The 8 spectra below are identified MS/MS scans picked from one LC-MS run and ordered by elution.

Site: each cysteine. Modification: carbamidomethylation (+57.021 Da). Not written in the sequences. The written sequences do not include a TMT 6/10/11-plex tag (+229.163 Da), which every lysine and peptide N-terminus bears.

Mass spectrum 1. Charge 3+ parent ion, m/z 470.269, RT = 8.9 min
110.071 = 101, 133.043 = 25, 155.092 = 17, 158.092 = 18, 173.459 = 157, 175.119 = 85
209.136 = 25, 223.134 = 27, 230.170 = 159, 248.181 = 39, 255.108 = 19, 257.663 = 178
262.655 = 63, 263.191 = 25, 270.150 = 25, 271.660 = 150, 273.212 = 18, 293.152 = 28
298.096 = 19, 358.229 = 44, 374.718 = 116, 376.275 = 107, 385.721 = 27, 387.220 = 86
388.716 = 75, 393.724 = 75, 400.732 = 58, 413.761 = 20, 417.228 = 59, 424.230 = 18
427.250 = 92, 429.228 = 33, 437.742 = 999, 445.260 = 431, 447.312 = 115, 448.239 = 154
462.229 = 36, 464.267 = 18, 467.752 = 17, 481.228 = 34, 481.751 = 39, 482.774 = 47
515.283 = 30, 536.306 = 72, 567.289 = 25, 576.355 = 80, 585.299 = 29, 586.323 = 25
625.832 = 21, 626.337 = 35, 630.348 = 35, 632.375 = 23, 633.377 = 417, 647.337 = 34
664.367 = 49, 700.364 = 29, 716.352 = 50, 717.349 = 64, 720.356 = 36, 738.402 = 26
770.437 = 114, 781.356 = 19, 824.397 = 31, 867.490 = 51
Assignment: QSPPHGEAK
Confidence in the match: very high, 99%
Share of listed intensity explained: 38%; Protein match: Brefeldin A-inhibited guanine nucleotide-exchange protein 1 (ARFGEF1, Q9Y6D6); Position in protein: 51-59; Order not fixed by the main ion series: none
What each peak is:
m/z 110.071: H immonium
m/z 230.170: cleaved tag
m/z 358.229: b1
m/z 376.275: y1
m/z 385.721: y5++
m/z 388.716: b5++
m/z 417.228: b6++
m/z 427.250: b2-H2O
m/z 445.260: b2
m/z 447.312: y2
m/z 464.267: p-H2O+++
m/z 481.751: b7++
m/z 482.774: y7++
m/z 576.355: y3
m/z 633.377: y4
m/z 770.437: y5
m/z 867.490: y6

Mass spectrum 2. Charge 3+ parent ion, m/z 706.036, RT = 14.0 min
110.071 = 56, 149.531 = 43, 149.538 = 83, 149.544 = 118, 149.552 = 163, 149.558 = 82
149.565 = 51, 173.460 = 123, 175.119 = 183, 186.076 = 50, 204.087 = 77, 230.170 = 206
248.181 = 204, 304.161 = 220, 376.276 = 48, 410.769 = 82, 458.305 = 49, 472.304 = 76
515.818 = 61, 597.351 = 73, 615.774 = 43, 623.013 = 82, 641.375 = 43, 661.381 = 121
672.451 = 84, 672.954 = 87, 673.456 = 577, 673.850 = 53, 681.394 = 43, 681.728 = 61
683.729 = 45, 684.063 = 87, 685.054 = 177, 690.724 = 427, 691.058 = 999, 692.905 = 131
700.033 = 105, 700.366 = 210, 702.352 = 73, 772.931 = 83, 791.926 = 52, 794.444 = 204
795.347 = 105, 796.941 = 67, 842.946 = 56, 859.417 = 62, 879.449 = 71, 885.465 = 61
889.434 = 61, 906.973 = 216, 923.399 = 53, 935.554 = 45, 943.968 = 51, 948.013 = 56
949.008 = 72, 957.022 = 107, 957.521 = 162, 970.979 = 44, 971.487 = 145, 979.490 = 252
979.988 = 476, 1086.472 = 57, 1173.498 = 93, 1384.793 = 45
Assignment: ENKISYQSSSTEER
Confidence in the match: very high, 99%
Share of listed intensity explained: 25%; Protein match: Semenogelin-2 (SEMG2, Q02383); Order not fixed by the main ion series: N2-I4, T11-E12
What each peak is:
m/z 175.119: y1
m/z 230.170: cleaved tag
m/z 304.161: y2
m/z 472.304: b4++
m/z 515.818: b5++
m/z 597.351: b6++
m/z 661.381: b7++
m/z 700.033: p-H2O+++
m/z 700.366: p-NH3+++
m/z 791.926: b10++
m/z 795.347: y7
m/z 879.449: y13++
m/z 906.973: b12++
m/z 923.399: y8
m/z 971.487: b13++
m/z 1086.472: y9
m/z 1173.498: y10

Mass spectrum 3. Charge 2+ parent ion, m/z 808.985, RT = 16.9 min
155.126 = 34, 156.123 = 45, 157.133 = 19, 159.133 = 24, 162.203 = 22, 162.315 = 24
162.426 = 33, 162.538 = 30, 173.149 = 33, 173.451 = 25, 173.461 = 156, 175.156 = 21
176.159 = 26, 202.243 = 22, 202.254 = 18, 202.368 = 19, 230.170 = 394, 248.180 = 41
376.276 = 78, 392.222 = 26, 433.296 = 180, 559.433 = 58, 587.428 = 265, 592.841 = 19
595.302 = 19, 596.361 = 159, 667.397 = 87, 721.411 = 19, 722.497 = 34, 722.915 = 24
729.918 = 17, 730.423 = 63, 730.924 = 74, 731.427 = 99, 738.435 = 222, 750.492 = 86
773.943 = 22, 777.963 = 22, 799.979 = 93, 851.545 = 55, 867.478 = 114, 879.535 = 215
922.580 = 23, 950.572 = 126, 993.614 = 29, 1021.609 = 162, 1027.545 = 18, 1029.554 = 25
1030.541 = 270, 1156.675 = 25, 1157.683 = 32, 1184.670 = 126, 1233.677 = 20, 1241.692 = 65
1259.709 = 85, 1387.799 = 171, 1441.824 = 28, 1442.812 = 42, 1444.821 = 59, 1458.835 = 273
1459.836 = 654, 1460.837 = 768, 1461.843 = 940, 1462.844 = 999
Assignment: KYEAAYGK
Confidence in the match: very high, 99%
Share of listed intensity explained: 37%; Protein match: Trifunctional enzyme subunit alpha, mitochondrial (HADHA, P40939); Position in protein: 735-742; Order not fixed by the main ion series: none
What each peak is:
m/z 230.170: cleaved tag
m/z 376.276: y1
m/z 433.296: y2
m/z 559.433: a1
m/z 587.428: b1
m/z 592.841: b6++
m/z 596.361: y3
m/z 667.397: y4
m/z 721.411: y5-NH3
m/z 722.497: a2
m/z 738.435: y5
m/z 750.492: b2
m/z 799.979: p-H2O++
m/z 851.545: a3
m/z 867.478: y6
m/z 879.535: b3
m/z 922.580: a4
m/z 950.572: b4
m/z 993.614: a5
m/z 1021.609: b5
m/z 1030.541: y7
m/z 1156.675: a6
m/z 1157.683: a6 13C
m/z 1184.670: b6
m/z 1241.692: b7

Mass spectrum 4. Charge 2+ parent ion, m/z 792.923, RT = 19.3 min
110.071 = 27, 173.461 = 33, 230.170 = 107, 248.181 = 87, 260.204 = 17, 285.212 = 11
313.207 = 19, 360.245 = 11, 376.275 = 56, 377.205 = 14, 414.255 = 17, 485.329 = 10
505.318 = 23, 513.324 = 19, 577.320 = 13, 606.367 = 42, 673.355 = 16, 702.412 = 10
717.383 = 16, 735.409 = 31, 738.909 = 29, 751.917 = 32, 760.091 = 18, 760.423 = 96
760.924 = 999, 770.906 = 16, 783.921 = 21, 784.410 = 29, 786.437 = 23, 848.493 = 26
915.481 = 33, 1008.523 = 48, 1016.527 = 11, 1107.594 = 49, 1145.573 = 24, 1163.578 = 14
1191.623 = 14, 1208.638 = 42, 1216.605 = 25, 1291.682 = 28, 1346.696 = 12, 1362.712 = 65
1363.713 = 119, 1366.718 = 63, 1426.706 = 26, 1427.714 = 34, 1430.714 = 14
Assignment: M[Oxidation]TVCLETEK
Confidence in the match: very high, 99%
Share of listed intensity explained: 67%; Protein match: Biliverdin reductase A (BLVRA, P53004); Position in protein: 201-209; Order not fixed by the main ion series: none
What each peak is:
m/z 230.170: cleaved tag
m/z 376.275: y1
m/z 377.205: b1
m/z 414.255: b2-CH4SO
m/z 505.318: y2
m/z 513.324: b3-CH4SO
m/z 577.320: b3
m/z 606.367: y3
m/z 673.355: b4-CH4SO
m/z 735.409: y4
m/z 760.924: p-CH4SO++
m/z 783.921: p-H2O++
m/z 784.410: p-NH3++
m/z 786.437: b5-CH4SO
m/z 848.493: y5
m/z 915.481: b6-CH4SO
m/z 1008.523: y6
m/z 1016.527: b7-CH4SO
m/z 1107.594: y7
m/z 1145.573: b8-CH4SO
m/z 1191.623: y8-NH3
m/z 1208.638: y8

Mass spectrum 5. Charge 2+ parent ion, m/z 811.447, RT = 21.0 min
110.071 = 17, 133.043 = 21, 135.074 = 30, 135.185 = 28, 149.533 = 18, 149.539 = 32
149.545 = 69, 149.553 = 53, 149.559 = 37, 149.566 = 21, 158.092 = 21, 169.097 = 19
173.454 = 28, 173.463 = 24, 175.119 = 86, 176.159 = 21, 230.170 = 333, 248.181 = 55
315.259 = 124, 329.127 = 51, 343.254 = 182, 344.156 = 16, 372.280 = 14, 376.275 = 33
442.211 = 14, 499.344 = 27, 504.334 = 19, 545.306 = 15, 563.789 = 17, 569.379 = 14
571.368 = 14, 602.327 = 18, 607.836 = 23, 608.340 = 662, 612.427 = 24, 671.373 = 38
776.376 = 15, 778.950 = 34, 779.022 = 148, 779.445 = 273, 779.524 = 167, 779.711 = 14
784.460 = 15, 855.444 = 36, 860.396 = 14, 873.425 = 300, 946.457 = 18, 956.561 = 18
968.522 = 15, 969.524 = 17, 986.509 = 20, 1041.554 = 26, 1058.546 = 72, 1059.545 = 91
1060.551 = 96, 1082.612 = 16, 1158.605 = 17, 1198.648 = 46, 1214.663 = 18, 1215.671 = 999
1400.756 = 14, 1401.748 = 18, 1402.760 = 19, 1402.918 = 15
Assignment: GIVIATGDSTVM[Oxidation]GR
Confidence in the match: high, 85%
Could also be: other [very low, 15%]
Share of listed intensity explained: 22%; Protein match: Sodium/potassium-transporting ATPase subunit alpha-4 (ATP1A4, Q13733); Position in protein: 264-277; Order not fixed by the main ion series: G1-V3, A5-D8, S9-G13
What each peak is:
m/z 158.092: y1-NH3
m/z 175.119: y1
m/z 230.170: cleaved tag
m/z 372.280: a2
m/z 499.344: b3
m/z 602.327: y6-CH4SO
m/z 612.427: b4
m/z 779.445: p-CH4SO++
m/z 946.457: y10-CH4SO
m/z 956.561: b8
m/z 1059.545: y11-CH4SO
m/z 1060.551: y11-CH4SO 13C
m/z 1158.605: y12-CH4SO

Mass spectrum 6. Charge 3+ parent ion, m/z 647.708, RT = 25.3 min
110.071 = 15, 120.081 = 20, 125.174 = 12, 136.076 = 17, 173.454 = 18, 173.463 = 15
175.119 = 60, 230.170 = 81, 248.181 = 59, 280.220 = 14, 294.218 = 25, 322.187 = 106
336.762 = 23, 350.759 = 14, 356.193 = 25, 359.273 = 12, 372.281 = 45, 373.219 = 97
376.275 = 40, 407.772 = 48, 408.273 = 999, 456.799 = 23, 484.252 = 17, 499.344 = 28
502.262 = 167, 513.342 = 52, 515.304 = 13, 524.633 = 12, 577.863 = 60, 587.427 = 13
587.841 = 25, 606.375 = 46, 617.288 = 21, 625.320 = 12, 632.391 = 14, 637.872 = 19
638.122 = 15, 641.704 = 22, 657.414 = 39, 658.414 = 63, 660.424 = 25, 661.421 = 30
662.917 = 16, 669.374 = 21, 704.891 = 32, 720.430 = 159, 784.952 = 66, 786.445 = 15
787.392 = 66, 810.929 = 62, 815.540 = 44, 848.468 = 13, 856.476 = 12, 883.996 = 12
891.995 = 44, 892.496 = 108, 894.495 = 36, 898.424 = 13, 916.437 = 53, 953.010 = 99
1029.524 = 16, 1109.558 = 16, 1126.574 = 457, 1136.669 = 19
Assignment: KLDPLEGLDEPTR
Confidence in the match: very high, 99%
Share of listed intensity explained: 69%; Protein match: Zinc finger ZZ-type and EF-hand domain-containing protein 1 (ZZEF1, O43149); Position in protein: 2452-2464; Order not fixed by the main ion series: P11-T12
What each peak is:
m/z 175.119: y1
m/z 230.170: cleaved tag
m/z 294.218: b1++
m/z 350.759: b2++
m/z 356.193: y3-NH3
m/z 373.219: y3
m/z 408.273: b3++
m/z 456.799: b4++
m/z 484.252: y4-H2O
m/z 502.262: y4
m/z 513.342: b5++
m/z 577.863: b6++
m/z 587.427: b1
m/z 606.375: b7++
m/z 617.288: y5
m/z 625.320: internal PLEGLD
m/z 641.704: p-H2O+++
m/z 662.917: b8++
m/z 720.430: b9++
m/z 784.952: b10++
m/z 787.392: y7
m/z 815.540: b3
m/z 883.996: b12++
m/z 898.424: y8-H2O
m/z 916.437: y8
m/z 1029.524: y9
m/z 1126.574: y10

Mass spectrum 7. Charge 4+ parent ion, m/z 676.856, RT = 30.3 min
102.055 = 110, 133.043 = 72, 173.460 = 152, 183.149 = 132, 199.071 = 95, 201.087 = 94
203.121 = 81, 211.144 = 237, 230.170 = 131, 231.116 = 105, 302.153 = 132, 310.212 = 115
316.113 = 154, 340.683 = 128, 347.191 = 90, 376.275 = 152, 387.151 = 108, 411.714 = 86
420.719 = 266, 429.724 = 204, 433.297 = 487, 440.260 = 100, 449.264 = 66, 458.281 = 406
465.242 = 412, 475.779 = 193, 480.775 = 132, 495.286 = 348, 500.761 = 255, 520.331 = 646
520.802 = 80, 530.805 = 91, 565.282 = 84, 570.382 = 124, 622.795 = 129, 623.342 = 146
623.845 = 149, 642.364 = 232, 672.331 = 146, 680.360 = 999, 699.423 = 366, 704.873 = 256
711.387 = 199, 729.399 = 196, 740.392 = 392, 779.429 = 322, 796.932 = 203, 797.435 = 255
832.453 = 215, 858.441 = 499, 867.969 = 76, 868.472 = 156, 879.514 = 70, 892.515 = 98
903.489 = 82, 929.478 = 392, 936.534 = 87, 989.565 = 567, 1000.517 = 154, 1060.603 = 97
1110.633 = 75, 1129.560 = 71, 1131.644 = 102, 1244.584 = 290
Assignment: EVPSSEAAEDVMVAAPLVCSGK
Confidence in the match: very high, 99%
Share of listed intensity explained: 61%; Protein match: Calcium-binding tyrosine phosphorylation-regulated protein (CABYR, O75952); Position in protein: 208-229; Order not fixed by the main ion series: E1-V2, P3-S4, V11-V13
What each peak is:
m/z 102.055: E immonium
m/z 133.043: C(cam) immonium
m/z 183.149: internal PL-CO
m/z 201.087: internal EA
m/z 203.121: internal VM-CO
m/z 211.144: internal PL
m/z 230.170: cleaved tag
m/z 231.116: internal VM
m/z 302.153: internal MVA
m/z 310.212: internal PLV
m/z 316.113: internal AED
m/z 340.683: y4++
m/z 376.275: y1
m/z 387.151: internal AAED
m/z 433.297: y2
m/z 458.281: b2
m/z 495.286: y7++
m/z 520.331: y3
m/z 530.805: y8++
m/z 642.364: b4
m/z 680.360: y4
m/z 711.387: b5-H2O
m/z 729.399: b5
m/z 779.429: y5
m/z 858.441: b6
m/z 892.515: y6
m/z 929.478: b7
m/z 989.565: y7
m/z 1000.517: b8
m/z 1060.603: y8
m/z 1129.560: b9
m/z 1131.644: y9
m/z 1244.584: b10

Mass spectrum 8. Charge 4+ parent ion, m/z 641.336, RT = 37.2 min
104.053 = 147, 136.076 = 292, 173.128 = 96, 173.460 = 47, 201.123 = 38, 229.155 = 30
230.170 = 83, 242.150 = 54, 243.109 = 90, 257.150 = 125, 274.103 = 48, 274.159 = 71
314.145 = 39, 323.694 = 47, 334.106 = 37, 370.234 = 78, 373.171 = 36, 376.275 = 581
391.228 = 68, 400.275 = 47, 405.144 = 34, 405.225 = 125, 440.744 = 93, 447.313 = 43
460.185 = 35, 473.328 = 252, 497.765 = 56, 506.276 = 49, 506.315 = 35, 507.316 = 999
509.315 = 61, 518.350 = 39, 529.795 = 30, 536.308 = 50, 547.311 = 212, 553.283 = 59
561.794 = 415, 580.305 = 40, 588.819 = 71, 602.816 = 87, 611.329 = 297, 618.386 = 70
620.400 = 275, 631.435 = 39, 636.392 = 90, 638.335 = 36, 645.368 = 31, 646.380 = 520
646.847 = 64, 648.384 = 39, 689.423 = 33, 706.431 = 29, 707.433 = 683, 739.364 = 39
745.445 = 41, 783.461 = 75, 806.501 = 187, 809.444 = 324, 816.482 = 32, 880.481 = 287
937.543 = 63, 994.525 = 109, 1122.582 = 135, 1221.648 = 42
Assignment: GLM[Oxidation]VYANQVASDMMVSLMK
Confidence in the match: very high, 99%
Share of listed intensity explained: 67%; Protein match: A-kinase anchor protein 4 (AKAP4, Q5JQC9); Position in protein: 332-350; Order not fixed by the main ion series: G1-L2, A10-M13
What each peak is:
m/z 104.053: M immonium
m/z 136.076: Y immonium
m/z 173.128: internal SL-CO
m/z 201.123: internal SL
m/z 230.170: cleaved tag
m/z 243.109: internal NQ
m/z 274.103: internal ASD
m/z 314.145: internal ANQ
m/z 334.106: internal SDM
m/z 373.171: internal VASD
m/z 376.275: y1
m/z 400.275: b2
m/z 405.144: internal ASDM
m/z 507.316: y2
m/z 547.311: b3
m/z 618.386: a4
m/z 620.400: y3
m/z 646.380: b4
m/z 689.423: y4-H2O
m/z 707.433: y4
m/z 745.445: b5-CH4SO
m/z 806.501: y5
m/z 809.444: b5
m/z 816.482: b6-CH4SO
m/z 880.481: b6
m/z 937.543: y6
m/z 994.525: b7
m/z 1122.582: b8
m/z 1221.648: b9

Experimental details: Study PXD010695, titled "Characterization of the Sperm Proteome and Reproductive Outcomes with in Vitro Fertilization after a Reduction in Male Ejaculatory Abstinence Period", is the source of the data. The sample was prepared from Homo sapiens. The study asks why semen from a short ejaculatory abstinence gives better sperm quality and IVF outcomes. Normal men gave a semen sample after 3–7 days of abstinence and a second one after 1–3 hours, and sperm proteomes and protein lysine modifications were compared between the two abstinence periods. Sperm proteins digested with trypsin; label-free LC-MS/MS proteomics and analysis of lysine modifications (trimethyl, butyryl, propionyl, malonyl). The sample: material: sperm from semen; clinical group: normal. Proteins were digested with trypsin. How were the spectra acquired? On Orbitrap Fusion, using HCD.